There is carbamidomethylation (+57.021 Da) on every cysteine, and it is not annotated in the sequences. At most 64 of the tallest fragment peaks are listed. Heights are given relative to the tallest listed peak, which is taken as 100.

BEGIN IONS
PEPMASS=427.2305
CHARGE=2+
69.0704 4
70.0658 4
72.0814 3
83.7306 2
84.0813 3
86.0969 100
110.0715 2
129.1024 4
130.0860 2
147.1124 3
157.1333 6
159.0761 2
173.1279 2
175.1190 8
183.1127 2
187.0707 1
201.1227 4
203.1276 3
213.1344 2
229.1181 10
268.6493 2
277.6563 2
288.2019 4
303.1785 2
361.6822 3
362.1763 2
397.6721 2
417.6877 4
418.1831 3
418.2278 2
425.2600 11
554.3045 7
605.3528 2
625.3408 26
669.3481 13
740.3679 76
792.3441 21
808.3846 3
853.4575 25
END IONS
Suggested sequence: IN[+0.9840]AEHIR
Assignment confidence: 85%
Could also be: DIAEHLR (prob. 15%)
Another sequence also explains some of the peaks.
Modified residues: deamidation on N2
Molecular formula: C36H60N12O12
Theoretical neutral mass: 852.4454 Da
Intensity explained: 76%
Bonds covered: 6 of 6
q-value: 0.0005
Measured neutral mass: 852.446 Da
Assigned peaks for the first candidate: [(86.0969, "immonium L/I"), (110.0715, "immonium H"), (159.0761, "internal N[+0.9840]A-CO"), (175.1190, "y1"), (187.0707, "internal N[+0.9840]A"), (201.1227, "a2"), (229.1181, "b2"), (268.6493, "y4-H2O++"), (277.6563, "y4++"), (288.2019, "y2"), (361.6822, "y6-H2O++"), (362.1763, "y6-NH3++"), (418.2278, "p-H2O++"), (425.2600, "y3"), (554.3045, "y4"), (625.3408, "y5"), (740.3679, "y6"), (853.4575, "p")]

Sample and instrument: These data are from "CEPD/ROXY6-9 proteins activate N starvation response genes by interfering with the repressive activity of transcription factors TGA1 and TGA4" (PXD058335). Organism of origin: Arabidopsis thaliana. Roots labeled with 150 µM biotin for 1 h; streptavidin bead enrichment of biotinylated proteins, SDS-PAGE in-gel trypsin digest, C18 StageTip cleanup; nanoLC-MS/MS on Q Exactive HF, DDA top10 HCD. Experimental condition: strain: Col-0; material: root; treatment: biotin 150 µM, 1 h; extract: streptavidin pull-down of biotinylated proteins. The proteins had been digested by trypsin. Spectra from Q Exactive HF. Fragment m/z values are singly charged equivalents where a charge could be assigned, and as recorded otherwise.